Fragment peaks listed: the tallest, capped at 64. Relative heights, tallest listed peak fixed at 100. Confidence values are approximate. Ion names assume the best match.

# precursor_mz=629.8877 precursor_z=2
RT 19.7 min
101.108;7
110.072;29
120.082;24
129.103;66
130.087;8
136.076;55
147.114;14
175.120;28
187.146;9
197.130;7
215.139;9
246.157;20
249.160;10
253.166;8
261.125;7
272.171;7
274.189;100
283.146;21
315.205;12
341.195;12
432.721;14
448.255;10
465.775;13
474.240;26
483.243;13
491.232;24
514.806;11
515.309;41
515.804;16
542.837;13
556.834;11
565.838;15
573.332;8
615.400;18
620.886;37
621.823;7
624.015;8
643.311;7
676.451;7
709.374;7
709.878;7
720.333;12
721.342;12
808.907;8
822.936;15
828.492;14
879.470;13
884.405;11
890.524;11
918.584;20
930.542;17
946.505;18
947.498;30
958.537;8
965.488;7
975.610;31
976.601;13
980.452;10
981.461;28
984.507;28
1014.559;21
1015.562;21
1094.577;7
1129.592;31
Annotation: 101.11 is imm. K; 110.07 is imm. H; 129.10 is y1-H2O; 130.09 is y1-NH3; 147.11 is y1; 253.17 is b2-NH3; 341.20 is y3; 556.83 is b10^2; 573.33 is y10^2; 620.89 is p-H2O^2; 676.45 is b6; 890.52 is y8; 918.58 is b8; 975.61 is b9
Putative IDs:
  LRVPPILEGHK (confidence 99%)
Mods: none | Chemical formula: C58H99N17O14 | Monoisotopic mass: 1257.7557 Da | Precursor mass error: +4.1 ppm | Share of listed intensity explained: 23% | Cleavages seen: 6 of 10 | Species: Acididesulfobacillus acetoxydans
Probably mixed in: KDGENVLLDVR (2+, m/z 629.35): 175.12 is y1; 274.19 is y2; 643.31 is b6; 984.51 is b9; 1014.56 is y9; 1129.59 is y10

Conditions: The sample was sourced from Acididesulfobacillus acetoxydans. Sample details: strain: DSM 29876; material: cells; medium: anoxic basal medium with glycerol and yeast extract; time: mid-exponential phase; treatment: nitrate as electron acceptor (20 mM nitrate). Digestion of the proteins employed trypsin. Peptides were fragmented with HCD and the spectra were recorded on Orbitrap Exploris 480.